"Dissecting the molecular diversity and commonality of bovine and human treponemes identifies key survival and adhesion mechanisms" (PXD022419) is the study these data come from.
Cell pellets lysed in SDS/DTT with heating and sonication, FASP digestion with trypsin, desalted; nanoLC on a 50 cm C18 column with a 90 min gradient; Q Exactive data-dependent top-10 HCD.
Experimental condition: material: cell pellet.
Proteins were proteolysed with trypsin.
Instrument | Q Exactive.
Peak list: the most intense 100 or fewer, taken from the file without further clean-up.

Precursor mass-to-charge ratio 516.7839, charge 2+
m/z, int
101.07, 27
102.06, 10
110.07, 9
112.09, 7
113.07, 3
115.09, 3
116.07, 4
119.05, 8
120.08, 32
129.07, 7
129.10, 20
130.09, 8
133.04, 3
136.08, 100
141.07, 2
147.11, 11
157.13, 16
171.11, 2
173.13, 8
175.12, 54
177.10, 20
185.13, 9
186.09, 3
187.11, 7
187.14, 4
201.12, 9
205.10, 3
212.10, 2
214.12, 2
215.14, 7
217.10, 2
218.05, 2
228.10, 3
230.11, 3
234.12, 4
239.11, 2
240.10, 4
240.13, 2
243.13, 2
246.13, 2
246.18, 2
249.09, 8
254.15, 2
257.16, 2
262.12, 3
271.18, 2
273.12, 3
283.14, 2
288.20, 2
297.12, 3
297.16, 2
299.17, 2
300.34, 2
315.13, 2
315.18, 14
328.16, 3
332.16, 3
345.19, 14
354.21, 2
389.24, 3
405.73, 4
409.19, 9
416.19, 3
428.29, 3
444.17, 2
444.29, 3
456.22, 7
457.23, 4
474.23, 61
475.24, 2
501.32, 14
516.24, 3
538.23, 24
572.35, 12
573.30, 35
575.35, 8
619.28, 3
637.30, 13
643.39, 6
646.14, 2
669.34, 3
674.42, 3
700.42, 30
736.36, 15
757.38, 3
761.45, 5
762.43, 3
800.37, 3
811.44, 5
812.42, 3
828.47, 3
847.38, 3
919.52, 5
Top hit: GFQGAAGGVIR
Conf.: high
Other contenders: n/a
Modifications: none
Mass error: +2.0 ppm
Bond coverage: 8 of 10
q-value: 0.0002
Measured neutral mass: 1031.553 Da
Order taken from the database: G1-F2, G8-V9
Labelled peaks: 101.07 is imm Q; 112.09 is imm R-NH3; 120.08 is imm F; 175.12 is y1; 177.10 is a2; 186.09 is int(AGG); 205.10 is b2; 214.12 is int(GGV); 271.18 is y2-NH3; 288.20 is y2; 328.16 is int(QGAA); 444.29 is y4; 501.32 is y5; 572.35 is y6; 643.39 is y7; 700.42 is y8; 811.44 is y9-NH3; 828.47 is y9
Likely also present: ALM[Oxidation]TGEQYVESM[Oxidation]R (3+), giving 185.13 is b2; 332.16 is b3; 409.19 is y3; 538.23 is y4; 619.28 is b6; 637.30 is y5; 800.37 is y6